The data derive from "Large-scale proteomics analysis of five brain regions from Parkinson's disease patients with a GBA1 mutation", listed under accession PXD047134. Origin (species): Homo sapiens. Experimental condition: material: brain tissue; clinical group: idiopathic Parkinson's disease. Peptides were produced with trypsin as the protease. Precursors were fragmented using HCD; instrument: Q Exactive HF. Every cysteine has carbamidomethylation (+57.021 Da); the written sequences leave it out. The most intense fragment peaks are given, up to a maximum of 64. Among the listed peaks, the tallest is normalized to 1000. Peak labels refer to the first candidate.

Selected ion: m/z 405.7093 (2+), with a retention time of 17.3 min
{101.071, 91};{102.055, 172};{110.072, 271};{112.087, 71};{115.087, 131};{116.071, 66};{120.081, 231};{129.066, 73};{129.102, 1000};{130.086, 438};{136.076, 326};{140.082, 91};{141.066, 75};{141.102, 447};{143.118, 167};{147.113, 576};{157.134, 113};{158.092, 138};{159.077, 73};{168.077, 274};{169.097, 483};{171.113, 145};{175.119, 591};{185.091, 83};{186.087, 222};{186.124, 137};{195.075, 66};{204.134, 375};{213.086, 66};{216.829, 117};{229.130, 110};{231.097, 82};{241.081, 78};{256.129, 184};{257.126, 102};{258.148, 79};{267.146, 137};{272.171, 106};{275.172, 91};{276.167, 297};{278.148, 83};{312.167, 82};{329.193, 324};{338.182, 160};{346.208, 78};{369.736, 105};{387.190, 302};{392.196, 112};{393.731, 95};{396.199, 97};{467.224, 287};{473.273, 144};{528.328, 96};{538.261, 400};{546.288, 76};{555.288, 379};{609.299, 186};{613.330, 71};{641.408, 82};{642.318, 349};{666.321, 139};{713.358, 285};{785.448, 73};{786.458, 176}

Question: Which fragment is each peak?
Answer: 175.119 = y1 | 329.193 = y3 | 555.288 = y5 | 278.148 = y5^2+ | 642.318 = y6 | 713.358 = y7 | 169.097 = b2 | 256.129 = b3 | 158.092 = y1-17 | 312.167 = y3-17 | 538.261 = y5-17 | 141.102 = a2 | 102.055 = immonium E | 112.087 = immonium R-17

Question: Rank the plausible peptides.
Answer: PASPEPGR
Match confidence: strong

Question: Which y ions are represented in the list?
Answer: y1, y3, y5, y6 and y7.